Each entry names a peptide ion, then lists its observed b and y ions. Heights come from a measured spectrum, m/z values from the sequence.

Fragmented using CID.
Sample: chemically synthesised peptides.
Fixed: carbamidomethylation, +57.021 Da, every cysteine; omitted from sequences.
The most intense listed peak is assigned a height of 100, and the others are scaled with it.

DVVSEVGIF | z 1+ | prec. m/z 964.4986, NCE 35
314.171 2 b3
435.260 2 y4
530.246 4 b5
629.314 14 b6
651.335 4 y6
686.336 23 b7
750.403 2 y7
799.420 100 b8

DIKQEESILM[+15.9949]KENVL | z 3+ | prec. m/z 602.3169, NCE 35
229.118 2 b2
231.170 2 y2
243.140 2 b4 2+
357.213 2 b3
372.182 2 b6 2+
415.698 1 b7 2+
431.739 4 y7 2+
472.240 7 b8 2+
474.256 2 y4
485.272 2 b4
488.281 3 y8 2+
528.782 8 b9 2+
531.797 7 y9 2+
660.839 1 y11 2+
666.347 2 b11 2+
724.869 1 y12 2+
730.869 8 b12 2+
743.357 2 b6
749.386 5 y6
787.890 35 b13 2+
788.916 8 y13 2+
830.389 3 b7
837.424 100 b14 2+
845.458 3 y14 2+
862.470 5 y7
943.473 5 b8

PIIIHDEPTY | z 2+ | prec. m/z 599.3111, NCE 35
182.081 25 y1
211.144 13 b2
283.129 12 y2
287.689 8 b5 2+
324.228 9 b3
345.203 2 b6 2+
380.182 41 y3
381.159 5 y6 2+
409.724 6 b7 2+
437.312 6 b4
458.250 21 b8 2+
494.243 14 y8 2+
509.224 100 y4
550.785 3 y9 2+
574.371 20 b5
624.251 19 y5
689.398 21 b6
761.310 11 y6
818.441 68 b7
874.394 10 y7
915.493 4 b8
987.478 28 y8
1016.541 45 b9
1100.562 2 y9

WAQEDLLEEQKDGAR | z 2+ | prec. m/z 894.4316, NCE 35
258.124 4 b2
303.178 37 y3
386.182 8 b3
418.204 17 y4
515.225 9 b4
523.267 4 y9 2+
546.299 17 y5
579.809 6 y10 2+
630.252 12 b5
637.323 11 y11 2+
674.358 34 y6
701.844 9 y12 2+
743.336 16 b6
765.873 42 y13 2+
801.392 46 y14 2+
803.401 63 y7
807.376 5 b14 2+
856.420 16 b7
932.443 100 y8
985.463 14 b8
1045.527 80 y9
1114.505 9 b9
1158.611 78 y10
1242.564 10 b10
1273.638 54 y11
1370.659 6 b11
1402.681 31 y12
1485.686 54 b12
1530.740 5 y13
1601.777 2 y14
1613.744 9 b14

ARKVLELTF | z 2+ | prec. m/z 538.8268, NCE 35
166.086 6 y1
228.146 23 b2
267.134 34 y2
349.221 6 b6 2+
356.240 11 b3
380.218 6 y3
405.763 23 b7 2+
425.258 20 y7 2+
455.309 20 b4
456.287 100 b8 2+
503.308 23 y8 2+
509.261 37 y4
568.393 29 b5
622.345 6 y5
697.436 49 b6
721.413 6 y6
810.520 83 b7
911.567 9 b8

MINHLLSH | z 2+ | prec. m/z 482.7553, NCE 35
156.077 68 y1
235.142 4 y4 2+
243.109 35 y2
245.132 22 b2
303.672 5 y5 2+
356.193 29 y3
359.175 10 b3
360.693 83 y6 2+
361.705 4 b6 2+
405.221 7 b7 2+
417.235 33 y7 2+
469.277 35 y4
496.234 10 b4
606.336 35 y5
609.318 30 b5
720.379 100 y6
722.402 50 b6
809.434 81 b7
833.463 9 y7

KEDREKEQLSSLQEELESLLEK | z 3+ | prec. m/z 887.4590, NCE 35
258.145 4 b2
276.155 5 y2
329.661 1 b5 2+
359.703 2 y6 2+
373.172 7 b3
389.239 14 y3
393.709 2 b6 2+
416.245 2 y7 2+
458.230 3 b7 2+
502.324 7 y4
522.259 10 b8 2+
529.273 5 b4
545.287 2 y9 2+
578.801 44 b9 2+
589.356 36 y5
609.317 5 y10 2+
622.318 34 b10 2+
658.315 16 b5
665.859 25 y11 2+
709.375 11 y12 2+
718.398 33 y6
722.376 100 b12 2+
752.891 6 y13 2+
786.410 92 b6
809.433 3 y14 2+
831.482 39 y7
850.926 74 b14 2+
873.462 4 y15 2+
915.453 52 b7
937.983 1 y16 2+
960.525 48 y8
971.989 46 b16 2+
1002.031 3 y17 2+
1036.511 65 b17 2+
1043.512 11 b8
1066.552 3 y18 2+
1080.027 11 b18 2+
1089.567 72 y9
1136.569 57 b19 2+
1144.603 20 y19 2+
1156.596 10 b9
1193.111 71 b20 2+
1202.116 27 y20 2+
1217.626 54 y10
1243.628 5 b10
1257.632 60 b21 2+
1266.637 21 y21 2+
1330.660 20 b11
1417.742 22 y12
1443.744 7 b12
1504.774 24 y13
1617.858 3 y14

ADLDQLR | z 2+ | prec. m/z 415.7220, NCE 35
175.119 23 y1
187.071 31 b2
288.203 18 y2
300.155 20 b3
322.690 58 y5 2+
380.203 6 y6 2+
531.289 80 y4
543.241 8 b5
644.373 100 y5
656.325 12 b6
759.400 5 y6

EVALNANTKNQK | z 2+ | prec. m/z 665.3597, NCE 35
229.118 10 b2
275.171 6 y2
300.155 23 b3
389.214 45 y3
413.239 10 b4
459.244 19 y8 2+
515.786 55 y9 2+
517.309 26 y4
527.282 6 b5
528.278 3 b10 2+
551.304 100 y10 2+
592.307 13 b11 2+
598.320 13 b6
600.838 23 y11 2+
618.357 32 y5
732.400 35 y6
803.437 55 y7
813.410 6 b8
917.480 97 y8
941.505 10 b9
1030.564 23 y9
1055.548 10 b10
1101.601 26 y10
1183.607 19 b11

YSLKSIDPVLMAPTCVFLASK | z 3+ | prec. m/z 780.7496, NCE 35
234.145 1 y2
305.182 2 y3
418.266 2 y4
452.742 2 b8 2+
492.282 3 b4
502.277 6 b9 2+
511.771 33 y9 2+
547.289 18 y10 2+
558.819 32 b10 2+
565.334 4 y5
612.809 6 y11 2+
624.339 38 b11 2+
659.857 75 b12 2+
664.403 2 y6
669.351 16 y12 2+
692.398 6 b6
708.384 3 b13 2+
718.886 3 y13 2+
758.908 4 b14 2+
767.412 4 y14 2+
807.425 5 b7
824.433 4 y7
838.923 1 b15 2+
888.457 4 b16 2+
904.477 2 b8
924.984 2 y17 2+
925.481 5 y8
961.991 4 b17 2+
989.031 3 y18 2+
1003.546 16 b9
1018.533 8 b18 2+
1022.534 100 y9
1045.573 3 y19 2+
1054.052 12 b19 2+
1089.089 2 y20 2+
1093.571 22 y10
1097.568 10 b20 2+
1116.630 12 b10
1224.612 7 y11
1247.670 5 b11
1318.708 10 b12
1337.696 1 y12